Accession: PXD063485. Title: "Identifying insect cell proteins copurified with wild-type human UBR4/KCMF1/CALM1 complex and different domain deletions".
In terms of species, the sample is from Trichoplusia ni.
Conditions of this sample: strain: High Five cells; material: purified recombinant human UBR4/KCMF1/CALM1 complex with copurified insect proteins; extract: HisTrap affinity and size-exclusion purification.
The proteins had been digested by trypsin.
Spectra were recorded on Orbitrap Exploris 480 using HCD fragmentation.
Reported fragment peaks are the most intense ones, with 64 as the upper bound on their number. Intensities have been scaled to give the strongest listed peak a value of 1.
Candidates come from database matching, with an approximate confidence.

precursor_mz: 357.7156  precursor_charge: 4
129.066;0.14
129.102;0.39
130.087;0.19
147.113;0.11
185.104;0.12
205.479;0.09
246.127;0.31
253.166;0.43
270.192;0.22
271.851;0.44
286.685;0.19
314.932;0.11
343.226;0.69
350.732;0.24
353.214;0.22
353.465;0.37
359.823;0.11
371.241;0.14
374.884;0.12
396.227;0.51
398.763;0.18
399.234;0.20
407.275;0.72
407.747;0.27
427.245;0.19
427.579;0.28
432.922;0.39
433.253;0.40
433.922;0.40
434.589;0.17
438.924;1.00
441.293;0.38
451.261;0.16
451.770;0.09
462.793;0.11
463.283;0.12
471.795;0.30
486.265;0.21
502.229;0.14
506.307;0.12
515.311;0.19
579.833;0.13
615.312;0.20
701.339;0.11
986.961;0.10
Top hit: LRESELRQLRK
Probability correct: 99%
Close rivals: none in contention
Modified residues: none
Molecular formula: C60H110N22O18
Calculated mass: 1426.8368 Da
Matched intensity: 53%
Backbone bonds with an ion: 7 of 10
Protein match: High mobility group protein 20A (LOC113499039, A0A7E5W3G0)
Protein positions: 251-261
Species: Trichoplusia ni
Measured neutral mass: 1426.833 Da
Order not fixed by the main ion series: R7-R10
Fragment matches: {"y1+": 147.113, "y5++": 350.732, "y6++": 407.275, "y6+++": 271.851, "y7++": 471.795, "y8++": 515.311, "y9++": 579.833, "y10+++": 438.924, "b2+": 270.192, "b3+": 399.234, "b4+": 486.265, "b5+": 615.312, "y1-H2O+": 129.102, "y1-NH3+": 130.087, "y6-NH3++": 398.763, "y7-H2O++": 462.793, "y7-NH3++": 463.283, "y8-H2O++": 506.307, "b2-NH3+": 253.166, "a3+": 371.241, "parent-H2O++++": 353.214, "parent-H2O++++ iso1": 353.465}